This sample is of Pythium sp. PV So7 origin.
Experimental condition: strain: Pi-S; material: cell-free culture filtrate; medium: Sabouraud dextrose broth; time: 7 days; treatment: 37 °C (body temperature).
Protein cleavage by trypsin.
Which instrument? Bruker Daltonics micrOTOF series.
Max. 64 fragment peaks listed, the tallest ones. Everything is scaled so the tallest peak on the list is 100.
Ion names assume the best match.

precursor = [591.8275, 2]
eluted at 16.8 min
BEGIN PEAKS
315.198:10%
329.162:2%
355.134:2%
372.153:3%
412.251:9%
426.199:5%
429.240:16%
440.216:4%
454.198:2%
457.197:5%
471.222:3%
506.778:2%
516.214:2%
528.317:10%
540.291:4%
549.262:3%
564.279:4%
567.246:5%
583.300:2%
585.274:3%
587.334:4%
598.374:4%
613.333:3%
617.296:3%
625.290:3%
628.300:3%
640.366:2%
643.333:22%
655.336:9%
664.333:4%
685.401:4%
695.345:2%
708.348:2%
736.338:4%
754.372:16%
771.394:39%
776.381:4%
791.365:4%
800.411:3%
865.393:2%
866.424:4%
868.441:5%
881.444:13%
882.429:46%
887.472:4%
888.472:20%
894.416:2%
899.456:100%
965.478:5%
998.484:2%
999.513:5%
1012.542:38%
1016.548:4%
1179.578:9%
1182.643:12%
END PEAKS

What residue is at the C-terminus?
Lysine, symbol K.

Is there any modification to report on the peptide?
Yes. What should be reported: carbamidomethylation on the N-terminus.

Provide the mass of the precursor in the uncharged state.
1181.640 Da, calculated as (m/z − 1.00728) × 2.

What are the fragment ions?
y3 315.198 | b3 412.251 | y4 429.240 | internal QDVN 457.197 | y9 2+ 506.778 | y5 528.317 | precursor-NH3 2+ 583.300 | y6 643.333 | b5 655.336 | y7-NH3 754.372 | y7 771.394 | b7 868.441 | y8-H2O 881.444 | y8-NH3 882.429 | y8 899.456 | y9 1012.542 | precursor 1182.643

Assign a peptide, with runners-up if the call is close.
(cam)-LLQQDVNPAK (fairly high)

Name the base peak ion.
m/z 899.456: y8, the last 8 residues (QQDVNPAK), charge 1+.

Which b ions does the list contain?
b3, b5 and b7.

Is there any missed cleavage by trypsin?
There are none.

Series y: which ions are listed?
y3, y4, y5, y6, y7, y8 and y9.